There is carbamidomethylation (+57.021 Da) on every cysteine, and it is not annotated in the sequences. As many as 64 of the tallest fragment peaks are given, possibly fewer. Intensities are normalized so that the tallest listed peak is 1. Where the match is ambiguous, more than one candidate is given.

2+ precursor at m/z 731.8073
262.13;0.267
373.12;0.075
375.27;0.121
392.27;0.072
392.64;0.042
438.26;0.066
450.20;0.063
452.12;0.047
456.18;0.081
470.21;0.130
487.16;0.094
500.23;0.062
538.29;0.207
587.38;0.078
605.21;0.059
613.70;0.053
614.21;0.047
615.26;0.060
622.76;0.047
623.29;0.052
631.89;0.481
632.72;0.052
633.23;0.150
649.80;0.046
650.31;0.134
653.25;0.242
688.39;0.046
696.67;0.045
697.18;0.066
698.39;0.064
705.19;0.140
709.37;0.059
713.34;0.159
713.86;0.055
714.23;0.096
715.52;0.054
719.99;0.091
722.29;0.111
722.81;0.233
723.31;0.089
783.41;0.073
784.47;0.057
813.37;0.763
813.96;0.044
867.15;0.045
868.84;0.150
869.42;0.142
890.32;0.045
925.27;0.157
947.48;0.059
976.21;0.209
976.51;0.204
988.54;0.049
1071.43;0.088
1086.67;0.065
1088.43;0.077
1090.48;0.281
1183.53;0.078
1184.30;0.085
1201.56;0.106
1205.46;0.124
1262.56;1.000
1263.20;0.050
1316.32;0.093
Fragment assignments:
- y2, 262.13
- y3, 375.27
- y4, 538.29
- y5, 653.25
- y6, 813.37
- y7, 976.21
- y8, 1090.48
- y9, 1205.46
- y10, 1262.56
- y10(2+), 631.89
- y11(2+), 688.39
- b4, 373.12
- b5, 487.16
- b6, 650.31
- b8, 925.27
- b9, 1088.43
- b10, 1201.56
- b11, 1316.32
- b5-NH3, 470.21
- b6-NH3, 633.23
- b9-NH3, 1071.43
- b10-H2O, 1183.53
- p-H2O(2+), 722.81
Putative IDs: {"SLGDNYCDYIDK": "near certain, 99%"}
Chemical formula: C62H91N15O24S; Calculated monoisotopic mass: 1461.6082 Da; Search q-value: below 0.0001; Taxon: Prymnesium parvum; Measured neutral mass: 1461.600 Da; Order not fixed by the main ion series: none

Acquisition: The sample was taken from Prymnesium parvum. Conditions of this sample: strain: 12B1; material: lyophilized cell pellet; extract: tryptic peptides (urea/SDS lysate). Proteolysis was carried out with trypsin. Recorded with CID fragmentation (instrument: Orbitrap Fusion). MS2 resolution: low (0.5 m/z tolerance).